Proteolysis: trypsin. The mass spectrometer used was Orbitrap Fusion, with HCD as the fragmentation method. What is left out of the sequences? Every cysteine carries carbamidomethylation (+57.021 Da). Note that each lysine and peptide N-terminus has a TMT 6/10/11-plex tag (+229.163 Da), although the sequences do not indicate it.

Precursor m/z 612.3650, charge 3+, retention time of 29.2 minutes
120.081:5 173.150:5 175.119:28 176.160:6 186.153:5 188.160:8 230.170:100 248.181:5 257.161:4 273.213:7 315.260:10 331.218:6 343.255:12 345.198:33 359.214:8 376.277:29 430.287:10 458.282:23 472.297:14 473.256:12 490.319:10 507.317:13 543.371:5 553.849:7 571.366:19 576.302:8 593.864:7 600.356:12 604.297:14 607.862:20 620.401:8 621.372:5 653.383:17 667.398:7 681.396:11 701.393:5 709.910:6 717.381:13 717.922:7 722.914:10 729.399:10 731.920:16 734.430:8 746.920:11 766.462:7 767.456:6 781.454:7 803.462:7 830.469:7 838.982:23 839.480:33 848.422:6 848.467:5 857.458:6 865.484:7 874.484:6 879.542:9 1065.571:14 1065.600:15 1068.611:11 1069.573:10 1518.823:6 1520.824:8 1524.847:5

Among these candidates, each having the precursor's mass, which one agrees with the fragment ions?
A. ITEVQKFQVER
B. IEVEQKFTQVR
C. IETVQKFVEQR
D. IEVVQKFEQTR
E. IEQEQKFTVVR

The answer is E, IEQEQKFTVVR. b and y ions matched: 4 for A, 6 for B, 4 for C, 5 for D and 13 for E.

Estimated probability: 0.99
Peak annotations:
120.081 imm. F
175.119 y1
230.170 intact tag
257.161 y2-NH3
315.260 a1
343.255 b1
472.297 b2
553.849 y7^2+
600.356 b3
607.862 b6^2+
621.372 y5
681.396 b7^2+
722.914 b8-H2O^2+
729.399 b4
731.920 b8^2+
746.920 y10^2+
781.454 b9^2+
857.458 b5